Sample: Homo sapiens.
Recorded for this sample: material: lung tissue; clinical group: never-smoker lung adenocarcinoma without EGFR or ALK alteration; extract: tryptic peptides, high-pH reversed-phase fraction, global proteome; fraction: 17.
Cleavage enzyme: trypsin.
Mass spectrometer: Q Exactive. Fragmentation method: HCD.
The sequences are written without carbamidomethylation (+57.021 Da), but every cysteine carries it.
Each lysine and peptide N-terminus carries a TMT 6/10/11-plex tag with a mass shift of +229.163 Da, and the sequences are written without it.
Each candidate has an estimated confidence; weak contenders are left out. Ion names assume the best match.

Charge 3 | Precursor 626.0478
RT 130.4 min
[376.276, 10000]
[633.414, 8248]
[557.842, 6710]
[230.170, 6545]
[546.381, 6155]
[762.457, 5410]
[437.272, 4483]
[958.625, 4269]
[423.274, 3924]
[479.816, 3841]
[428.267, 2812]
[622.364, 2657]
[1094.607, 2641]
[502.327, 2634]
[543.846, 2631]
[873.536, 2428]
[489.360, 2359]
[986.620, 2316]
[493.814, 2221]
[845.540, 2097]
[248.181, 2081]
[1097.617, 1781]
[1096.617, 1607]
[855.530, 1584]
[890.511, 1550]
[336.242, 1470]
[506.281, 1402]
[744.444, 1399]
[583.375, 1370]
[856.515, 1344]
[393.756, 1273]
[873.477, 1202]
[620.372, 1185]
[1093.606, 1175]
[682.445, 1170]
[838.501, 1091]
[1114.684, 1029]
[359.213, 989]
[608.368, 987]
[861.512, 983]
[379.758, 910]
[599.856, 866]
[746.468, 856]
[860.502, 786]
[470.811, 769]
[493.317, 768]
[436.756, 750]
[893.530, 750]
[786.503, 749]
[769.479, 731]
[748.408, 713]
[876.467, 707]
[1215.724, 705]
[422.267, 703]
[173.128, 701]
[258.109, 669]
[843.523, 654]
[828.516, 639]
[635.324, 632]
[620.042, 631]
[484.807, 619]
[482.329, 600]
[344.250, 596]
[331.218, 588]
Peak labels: [(376.276, "y1 +K"), (489.360, "y2 +L"), (546.381, "y3 +G"), (633.414, "y4 +S"), (762.457, "y5 +E"), (890.511, "y6 +Q"), (786.503, "b5"), (393.756, "b5++"), (873.536, "b6 +S"), (437.272, "b6++"), (986.620, "b7 +L"), (493.814, "b7++"), (1114.684, "b8 +Q"), (557.842, "b8++"), (622.364, "b9++ +E"), (744.444, "y5-H2O"), (436.756, "y6-H2O++"), (482.329, "b2-NH3"), (583.375, "b3-NH3"), (682.445, "b4-NH3"), (769.479, "b5-NH3"), (855.530, "b6-H2O"), (856.515, "b6-NH3"), (428.267, "b6-H2O++"), (484.807, "b7-H2O++"), (845.540, "a6"), (958.625, "a7"), (620.042, "prec-H2O+++"), (620.372, "prec-NH3+++"), (258.109, "int QE"), (230.170, "intact tag")]
Candidate: RLTVSSLQESGLK
Confidence: 99%
Elemental formula: C76[13C]8H148N20[15N]2O25
Intensity explained: 67%
Backbone bonds with an ion: 8 of 12
Protein match: Filamin-A (FLNA, P21333)
Position in protein: 2334-2346
Neutral mass: 1875.122 Da
Residues the ladder does not order: R1-S5